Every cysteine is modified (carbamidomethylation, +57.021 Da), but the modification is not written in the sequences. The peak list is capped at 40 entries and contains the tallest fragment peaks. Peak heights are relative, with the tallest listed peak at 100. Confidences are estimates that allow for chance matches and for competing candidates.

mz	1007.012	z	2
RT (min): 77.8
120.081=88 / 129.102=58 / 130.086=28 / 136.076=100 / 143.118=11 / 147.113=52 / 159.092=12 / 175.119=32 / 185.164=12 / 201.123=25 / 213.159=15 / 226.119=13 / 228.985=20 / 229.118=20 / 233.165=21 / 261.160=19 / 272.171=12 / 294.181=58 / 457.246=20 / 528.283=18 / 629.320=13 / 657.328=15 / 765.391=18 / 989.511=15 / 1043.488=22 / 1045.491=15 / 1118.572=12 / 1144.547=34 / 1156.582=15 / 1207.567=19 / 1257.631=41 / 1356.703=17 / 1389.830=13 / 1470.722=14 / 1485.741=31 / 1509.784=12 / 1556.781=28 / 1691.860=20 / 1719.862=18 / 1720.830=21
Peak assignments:
  147.113 y1
  294.181 y2
  457.246 y3
  528.283 y4
  657.328 y5
  1144.547 b9
  1257.631 b10
  629.320 b10++
  1356.703 b11
  1485.741 b12
  1556.781 b13
  129.102 y1-H2O
  130.086 y1-NH3
  185.164 VI-CO internal
  201.123 LS internal
  213.159 VI internal
  229.118 VE internal
  120.081 imm. F
  136.076 imm. Y
  159.092 imm. W
Candidate: (ac)-MLSVDDRWVIVEAYFK
Conf.: firm
Modifications: acetylation on the N-terminus | Calculated monoisotopic mass: 2012.0077 Da | Intensity explained: 67% | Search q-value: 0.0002 | Measured neutral mass: 2012.009 Da | Stretches of unproven order: M1-V9

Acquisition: The peptides result from digestion with trypsin. MS/MS on Orbitrap Exploris 480, fragmentation by HCD.